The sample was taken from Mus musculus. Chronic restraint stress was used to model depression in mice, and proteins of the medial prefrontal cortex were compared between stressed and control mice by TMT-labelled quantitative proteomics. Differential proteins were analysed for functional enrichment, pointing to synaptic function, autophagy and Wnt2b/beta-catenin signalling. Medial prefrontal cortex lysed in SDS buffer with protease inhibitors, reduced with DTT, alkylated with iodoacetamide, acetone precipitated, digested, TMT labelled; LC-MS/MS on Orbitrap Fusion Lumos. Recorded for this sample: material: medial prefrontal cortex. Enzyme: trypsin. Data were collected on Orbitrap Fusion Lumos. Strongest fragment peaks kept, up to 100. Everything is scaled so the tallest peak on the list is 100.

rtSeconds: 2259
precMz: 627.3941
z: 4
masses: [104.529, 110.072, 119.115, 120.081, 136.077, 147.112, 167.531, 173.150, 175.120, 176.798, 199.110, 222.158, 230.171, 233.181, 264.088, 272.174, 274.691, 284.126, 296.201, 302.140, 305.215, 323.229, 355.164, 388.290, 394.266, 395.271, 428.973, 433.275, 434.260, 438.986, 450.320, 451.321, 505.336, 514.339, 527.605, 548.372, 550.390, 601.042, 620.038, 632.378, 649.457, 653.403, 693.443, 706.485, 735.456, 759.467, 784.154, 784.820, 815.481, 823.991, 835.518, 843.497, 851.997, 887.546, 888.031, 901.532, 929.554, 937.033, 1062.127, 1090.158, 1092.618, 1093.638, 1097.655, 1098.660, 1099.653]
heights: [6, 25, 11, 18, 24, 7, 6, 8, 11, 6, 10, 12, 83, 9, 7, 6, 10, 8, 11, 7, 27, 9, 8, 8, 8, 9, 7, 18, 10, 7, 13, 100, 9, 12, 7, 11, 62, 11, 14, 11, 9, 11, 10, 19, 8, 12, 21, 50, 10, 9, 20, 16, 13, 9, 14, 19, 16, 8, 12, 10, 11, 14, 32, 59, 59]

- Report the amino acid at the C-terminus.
  Lysine, K.

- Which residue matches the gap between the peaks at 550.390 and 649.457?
  The residue matching the gap of 99.067 is valine (V), residue mass 99.068.

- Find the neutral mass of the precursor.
  That works out to 2505.547 Da: (m/z − 1.00728) × 4.

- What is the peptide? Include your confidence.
  (+304.21)-K(+304.21)LK(+304.21)EEMEGVVK(+304.21)
Probability: 0.99

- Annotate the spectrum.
  - 305.215: cleaved tag
- 451.321: y1
- 514.339: b5^3
- 550.390: y2
- 620.038: b8^3
- 649.457: y3
- 706.485: y4
- 835.518: y5
- 929.554: b8^2